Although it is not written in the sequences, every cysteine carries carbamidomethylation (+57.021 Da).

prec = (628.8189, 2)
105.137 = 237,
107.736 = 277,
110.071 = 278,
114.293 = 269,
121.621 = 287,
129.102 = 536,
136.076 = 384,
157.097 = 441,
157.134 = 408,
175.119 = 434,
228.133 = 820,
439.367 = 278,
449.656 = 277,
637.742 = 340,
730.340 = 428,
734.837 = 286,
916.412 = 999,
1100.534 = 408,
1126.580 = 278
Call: GVALADSASFYR, 90%
Modified residues: none
Formula: C56H85N15O18
Intensity explained: 52%
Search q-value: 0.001
From protein: Uncharacterized protein (ASPBRDRAFT_37619, A0A1L9V373)
Organism: Aspergillus brasiliensis
Order taken from the database: G1-V2, A5-Y11
Assigned peaks:
* 129.102 = a2
* 136.076 = imm Y
* 157.097 = b2
* 175.119 = y1
* 228.133 = b3
* 916.412 = y8
* 1100.534 = y10

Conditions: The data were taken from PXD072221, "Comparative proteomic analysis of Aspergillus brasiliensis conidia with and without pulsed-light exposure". Taxon: Aspergillus brasiliensis CBS 101740. Sample details: strain: CBS 101740; material: conidia; treatment: untreated control; dose: 0 J/cm2. The protease here was trypsin. Mass spectrometer used: Q Exactive HF.